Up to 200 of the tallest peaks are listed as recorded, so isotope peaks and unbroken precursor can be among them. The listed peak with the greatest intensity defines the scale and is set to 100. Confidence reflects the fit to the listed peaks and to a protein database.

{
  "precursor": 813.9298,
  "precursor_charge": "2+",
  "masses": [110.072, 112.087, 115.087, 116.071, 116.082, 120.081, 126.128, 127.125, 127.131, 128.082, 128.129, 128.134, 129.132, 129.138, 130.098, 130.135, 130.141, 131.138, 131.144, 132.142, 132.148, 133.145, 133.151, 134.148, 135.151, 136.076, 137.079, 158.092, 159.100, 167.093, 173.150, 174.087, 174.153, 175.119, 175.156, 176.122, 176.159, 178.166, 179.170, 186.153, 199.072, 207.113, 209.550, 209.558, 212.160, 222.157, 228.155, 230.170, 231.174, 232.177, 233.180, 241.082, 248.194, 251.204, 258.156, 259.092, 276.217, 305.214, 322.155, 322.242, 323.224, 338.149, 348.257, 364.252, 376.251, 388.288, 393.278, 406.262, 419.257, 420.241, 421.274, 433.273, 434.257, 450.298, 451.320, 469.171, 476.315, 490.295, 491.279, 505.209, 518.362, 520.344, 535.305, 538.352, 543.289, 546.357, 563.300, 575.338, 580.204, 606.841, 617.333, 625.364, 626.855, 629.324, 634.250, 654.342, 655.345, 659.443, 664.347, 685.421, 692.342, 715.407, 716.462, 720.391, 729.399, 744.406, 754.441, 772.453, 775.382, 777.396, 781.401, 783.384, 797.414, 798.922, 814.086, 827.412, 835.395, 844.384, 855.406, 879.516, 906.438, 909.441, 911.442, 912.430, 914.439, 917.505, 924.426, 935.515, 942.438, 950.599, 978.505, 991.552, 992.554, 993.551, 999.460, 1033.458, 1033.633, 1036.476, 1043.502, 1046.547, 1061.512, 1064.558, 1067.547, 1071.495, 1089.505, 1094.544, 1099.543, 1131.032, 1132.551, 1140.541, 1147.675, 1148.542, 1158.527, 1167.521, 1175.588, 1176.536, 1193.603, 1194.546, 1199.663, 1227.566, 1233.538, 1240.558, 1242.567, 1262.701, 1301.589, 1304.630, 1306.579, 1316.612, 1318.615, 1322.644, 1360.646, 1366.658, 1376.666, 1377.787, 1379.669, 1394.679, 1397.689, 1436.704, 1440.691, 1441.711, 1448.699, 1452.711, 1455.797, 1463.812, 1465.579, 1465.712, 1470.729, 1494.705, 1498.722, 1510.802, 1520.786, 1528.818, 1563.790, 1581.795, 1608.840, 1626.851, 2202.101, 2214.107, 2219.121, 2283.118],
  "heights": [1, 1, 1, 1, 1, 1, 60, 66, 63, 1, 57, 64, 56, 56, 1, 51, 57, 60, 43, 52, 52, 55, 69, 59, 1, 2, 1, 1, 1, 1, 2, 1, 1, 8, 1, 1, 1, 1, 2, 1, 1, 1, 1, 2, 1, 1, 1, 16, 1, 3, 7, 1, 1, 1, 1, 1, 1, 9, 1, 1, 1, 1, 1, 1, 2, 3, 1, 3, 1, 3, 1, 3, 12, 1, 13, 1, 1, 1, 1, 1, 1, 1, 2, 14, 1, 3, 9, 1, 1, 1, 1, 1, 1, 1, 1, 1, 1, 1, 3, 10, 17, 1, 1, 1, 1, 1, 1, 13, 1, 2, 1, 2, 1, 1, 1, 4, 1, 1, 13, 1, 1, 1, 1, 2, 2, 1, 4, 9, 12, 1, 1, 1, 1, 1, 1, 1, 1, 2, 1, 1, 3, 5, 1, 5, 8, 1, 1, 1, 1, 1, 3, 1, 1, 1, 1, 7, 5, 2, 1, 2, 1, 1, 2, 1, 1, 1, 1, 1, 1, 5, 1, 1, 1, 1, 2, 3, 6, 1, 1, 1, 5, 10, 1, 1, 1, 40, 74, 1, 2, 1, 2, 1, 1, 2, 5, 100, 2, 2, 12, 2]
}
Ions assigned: 451.320 -> y1+, 538.352 -> y2+, 685.421 -> y3+, 772.453 -> y4+, 935.515 -> y5+, 1064.558 -> y6+, 1193.603 -> y7+, 434.257 -> b1+, 563.300 -> b2+, 692.342 -> b3+, 855.406 -> b4+, 942.438 -> b5+, 1089.505 -> b6+, 1176.536 -> b7+, 520.344 -> y2-H2O+, 754.441 -> y4-H2O+, 917.505 -> y5-H2O+, 1046.547 -> y6-H2O+, 1175.588 -> y7-H2O+, 924.426 -> b5-H2O+, 1071.495 -> b6-H2O+, 1158.527 -> b7-H2O+, 406.262 -> a1+, 535.305 -> a2+, 664.347 -> a3+, 827.412 -> a4+, 914.439 -> a5+, 1061.512 -> a6+, 1148.542 -> a7+, 1626.851 -> prec+, 120.081 -> immonium F, 136.076 -> immonium Y, 305.214 -> whole tag, 126.128 -> tag reporter, 127.125 -> tag reporter, 127.131 -> tag reporter, 128.129 -> tag reporter, 128.134 -> tag reporter, 129.132 -> tag reporter, 129.138 -> tag reporter, 130.135 -> tag reporter, 130.141 -> tag reporter, 131.138 -> tag reporter, 131.144 -> tag reporter, 132.142 -> tag reporter, 132.148 -> tag reporter, 133.145 -> tag reporter, 133.151 -> tag reporter, 134.148 -> tag reporter, 135.151 -> tag reporter, 137.079 -> immonium Y isotope
Peptide matches: {"[TMTpro]-EEEYSFSK[TMTpro]": "99%"}
Error: +1.0 ppm | Share of listed intensity explained: 79% | Bond coverage: 7 of 7 | Taxon: Python bivittatus | Measured neutral mass: 1625.845 Da | Order not shown by the fragments: none

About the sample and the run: Organism: Python bivittatus. The sample: material: heart ventricle tissue; mixed: pooled feeding timepoints (TMT multiplex). The proteins underwent trypsin digestion. Measured on Q Exactive HF-X. Fragments with a clear isotope pattern were recalculated as singly charged ions.